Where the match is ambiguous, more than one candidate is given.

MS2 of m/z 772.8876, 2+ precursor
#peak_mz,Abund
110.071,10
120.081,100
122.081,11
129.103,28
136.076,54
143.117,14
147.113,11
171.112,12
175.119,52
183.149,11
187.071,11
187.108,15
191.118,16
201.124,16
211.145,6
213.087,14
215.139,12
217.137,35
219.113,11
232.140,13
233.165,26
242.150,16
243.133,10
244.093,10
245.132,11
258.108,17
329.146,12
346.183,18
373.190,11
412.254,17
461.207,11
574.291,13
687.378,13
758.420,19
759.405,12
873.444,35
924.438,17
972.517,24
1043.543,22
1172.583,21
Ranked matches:
- MLQEAVDALIDNGR	firm, 99%
PTMs: none
Monoisotopic mass: 1543.7664 Da
Precursor error: -3.7 ppm
Explained intensity: 40%
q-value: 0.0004
Neutral mass: 1543.761 Da
Annotation:
y1 175.119
a2 217.137
y2 232.140
b2 245.132
int(QEA) 329.146
y3 346.183
b3 373.190
y4 461.207
y5 574.291
y6 687.378
y7 758.420
y8 873.444
y9 972.517
y10 1043.543
y11 1172.583

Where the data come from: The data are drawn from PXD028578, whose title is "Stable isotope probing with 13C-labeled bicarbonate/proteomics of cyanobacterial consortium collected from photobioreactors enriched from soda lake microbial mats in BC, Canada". The biological material was derived from Phormidium sp. OSCR. Stable isotope probing with 13C-bicarbonate combined with metaproteomics was used to follow carbon transfer from the cyanobacterium Candidatus Phormidium alkaliphilum to heterotrophic members of an alkaliphilic soda-lake consortium. Cultures from a stirred photobioreactor received 2% 13C bicarbonate under a 16:8 h light:dark cycle. Samples were taken initially and at the end of each day and night over two days. Recorded for this sample: material: cell pellet; treatment: 13C-bicarbonate (2% 13C); setting: stirred photobioreactor, 16:8 h light:dark. Digestion was done with trypsin. Fragmentation: HCD; instrument: Q Exactive.